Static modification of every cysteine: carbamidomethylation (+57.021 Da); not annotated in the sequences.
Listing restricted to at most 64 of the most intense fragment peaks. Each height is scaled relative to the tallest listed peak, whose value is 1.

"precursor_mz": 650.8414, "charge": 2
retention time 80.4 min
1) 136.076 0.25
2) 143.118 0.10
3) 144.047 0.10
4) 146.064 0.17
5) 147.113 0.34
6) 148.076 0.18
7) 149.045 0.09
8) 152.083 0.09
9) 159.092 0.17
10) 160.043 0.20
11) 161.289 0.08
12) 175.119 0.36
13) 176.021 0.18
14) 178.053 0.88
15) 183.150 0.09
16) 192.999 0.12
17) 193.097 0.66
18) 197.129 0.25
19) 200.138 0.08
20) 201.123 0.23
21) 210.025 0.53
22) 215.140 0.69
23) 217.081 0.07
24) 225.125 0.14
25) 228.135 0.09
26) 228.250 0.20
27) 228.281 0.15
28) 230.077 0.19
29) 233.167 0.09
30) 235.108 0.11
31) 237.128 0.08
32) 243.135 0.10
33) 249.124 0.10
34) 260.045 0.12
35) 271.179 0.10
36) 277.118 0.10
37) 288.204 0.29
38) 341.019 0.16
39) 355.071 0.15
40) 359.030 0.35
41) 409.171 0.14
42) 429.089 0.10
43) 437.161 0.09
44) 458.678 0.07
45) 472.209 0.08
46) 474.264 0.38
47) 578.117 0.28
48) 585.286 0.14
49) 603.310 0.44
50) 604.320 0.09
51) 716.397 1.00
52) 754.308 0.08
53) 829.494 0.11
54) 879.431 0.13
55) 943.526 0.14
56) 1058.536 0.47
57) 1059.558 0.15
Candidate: EIDNIIEGEIR, probability 0.99
Mods: none; Chemical formula: C55H93N15O21; Mass error: +0.9 ppm; Share of listed intensity explained: 35%; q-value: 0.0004; Precursor neutral mass: 1299.668 Da
Ion assignments:
| m/z | ion |
|---|---|
| 716.40 | y6 |
| 215.14 | a2 |
| 1058.54 | y9 |
| 603.31 | y5 |
| 474.26 | y4 |
| 175.12 | y1 |
| 288.20 | y2 |
| 943.53 | y8 |
| 225.13 | b2-18 |
| 585.29 | b5 |
| 243.14 | b2 |
| 271.18 | y2-17 |
| 472.21 | b4 |

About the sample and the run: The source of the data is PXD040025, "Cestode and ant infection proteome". This sample is of Temnothorax nylanderi origin. Proteins were subjected to digestion with trypsin. Mass spectrometer Q Exactive HF, fragmentation HCD.